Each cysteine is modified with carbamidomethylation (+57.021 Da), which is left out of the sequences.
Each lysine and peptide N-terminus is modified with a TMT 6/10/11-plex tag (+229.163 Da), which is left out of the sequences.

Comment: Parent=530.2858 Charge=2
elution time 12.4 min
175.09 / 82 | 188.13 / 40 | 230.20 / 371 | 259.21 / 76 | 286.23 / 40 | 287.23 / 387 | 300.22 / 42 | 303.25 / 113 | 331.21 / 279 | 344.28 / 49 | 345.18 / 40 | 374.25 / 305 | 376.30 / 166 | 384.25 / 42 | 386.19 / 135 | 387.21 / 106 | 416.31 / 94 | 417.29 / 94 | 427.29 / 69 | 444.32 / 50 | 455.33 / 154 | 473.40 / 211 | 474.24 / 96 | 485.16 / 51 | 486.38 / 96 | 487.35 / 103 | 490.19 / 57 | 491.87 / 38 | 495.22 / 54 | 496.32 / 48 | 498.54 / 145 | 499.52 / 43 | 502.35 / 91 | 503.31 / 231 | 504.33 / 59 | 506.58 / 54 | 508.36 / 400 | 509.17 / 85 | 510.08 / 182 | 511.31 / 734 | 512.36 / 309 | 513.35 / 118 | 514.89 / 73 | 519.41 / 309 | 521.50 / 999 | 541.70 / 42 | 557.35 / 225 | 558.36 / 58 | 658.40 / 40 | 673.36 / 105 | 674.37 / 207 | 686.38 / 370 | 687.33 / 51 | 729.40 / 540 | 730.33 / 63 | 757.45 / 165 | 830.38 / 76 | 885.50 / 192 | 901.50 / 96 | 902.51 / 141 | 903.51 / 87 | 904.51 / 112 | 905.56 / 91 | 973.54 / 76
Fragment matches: 175.09 [y1], 286.23 [y2-NH3], 303.25 [y2 or a1], 331.21 [b1], 374.25 [y3], 503.31 [y4], 504.33 [y4 M+1], 521.50 [precursor-H2O^2+], 557.35 [b3], 558.36 [b3 M+1], 658.40 [a4], 686.38 [b4], 687.33 [b4 M+1], 729.40 [y6], 730.33 [y6 M+1], 757.45 [b5], 885.50 [b6]
ID: TPEEAQR (prob. 0.98)
Modified residues: only the fixed ones
Calculated mass: 1058.5559 Da
Matched intensity: 38%
Bonds covered: 5 of 6
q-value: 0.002
From protein: Endosialin (Cd248, Q91V98)
Species: Mus musculus
Observed mass: 1058.557 Da
Order taken from the database: P2-E3

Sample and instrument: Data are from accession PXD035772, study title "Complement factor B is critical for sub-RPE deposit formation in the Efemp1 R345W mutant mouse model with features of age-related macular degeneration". The sample derives from Mus musculus. The enzyme used for digestion was trypsin. Instrument: Orbitrap Fusion Lumos; fragmentation: CID. Fragments were measured at unit resolution, so match them within 0.5 m/z.